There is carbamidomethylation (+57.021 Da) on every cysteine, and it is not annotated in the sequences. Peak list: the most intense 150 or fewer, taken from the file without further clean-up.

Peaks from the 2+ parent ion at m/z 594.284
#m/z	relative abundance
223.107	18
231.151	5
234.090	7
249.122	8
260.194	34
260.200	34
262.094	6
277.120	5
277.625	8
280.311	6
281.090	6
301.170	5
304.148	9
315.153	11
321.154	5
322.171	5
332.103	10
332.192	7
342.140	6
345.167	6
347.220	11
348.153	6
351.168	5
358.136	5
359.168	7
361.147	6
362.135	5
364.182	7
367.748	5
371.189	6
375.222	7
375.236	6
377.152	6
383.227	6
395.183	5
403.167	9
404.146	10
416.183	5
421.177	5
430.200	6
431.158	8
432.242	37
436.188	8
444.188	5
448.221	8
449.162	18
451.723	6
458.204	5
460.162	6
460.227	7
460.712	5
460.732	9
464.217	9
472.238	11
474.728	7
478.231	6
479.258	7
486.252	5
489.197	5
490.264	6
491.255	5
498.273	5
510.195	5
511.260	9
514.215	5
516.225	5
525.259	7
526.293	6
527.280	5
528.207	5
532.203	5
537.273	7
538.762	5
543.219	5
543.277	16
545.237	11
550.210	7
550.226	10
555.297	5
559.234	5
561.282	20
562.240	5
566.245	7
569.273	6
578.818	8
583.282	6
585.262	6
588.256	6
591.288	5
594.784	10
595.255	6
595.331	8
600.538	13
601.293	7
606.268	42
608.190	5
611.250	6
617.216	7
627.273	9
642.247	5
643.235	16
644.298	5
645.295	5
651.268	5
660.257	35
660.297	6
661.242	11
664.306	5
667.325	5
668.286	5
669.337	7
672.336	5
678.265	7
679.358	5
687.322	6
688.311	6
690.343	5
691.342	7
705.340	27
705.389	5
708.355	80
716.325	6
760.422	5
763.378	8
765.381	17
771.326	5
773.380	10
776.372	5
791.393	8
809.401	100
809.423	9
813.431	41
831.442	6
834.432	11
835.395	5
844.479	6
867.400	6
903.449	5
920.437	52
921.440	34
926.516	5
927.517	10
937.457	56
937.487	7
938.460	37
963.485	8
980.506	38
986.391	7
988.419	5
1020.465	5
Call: SYQTFEGDLK
Estimated confidence: firm
Modified residues: none
Formula: C53H78N12O19
Calculated monoisotopic mass: 1186.5506 Da
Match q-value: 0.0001
Observed mass: 1186.553 Da
Order not shown by the fragments: S1-Y2, L9-K10
Peak identities: 223.107 [a2], 260.194 [y2], 351.168 [a3], 361.147 [b3-H2O], 362.135 [b3-NH3], 375.222 [y3], 432.242 [y4], 449.162 [FEGD internal], 460.227 [y8-H2O^2], 460.712 [y8-NH3^2], 543.277 [y5-H2O], 561.282 [y5], 627.273 [b5], 690.343 [y6-H2O], 708.355 [y6], 791.393 [y7-H2O], 809.401 [y7], 920.437 [y8-NH3], 921.440 [y8-NH3+i], 937.457 [y8], 938.460 [y8+i]

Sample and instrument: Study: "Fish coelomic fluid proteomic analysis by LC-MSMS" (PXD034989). Peptides were produced with trypsin as the protease. Recorded on timsTOF Pro.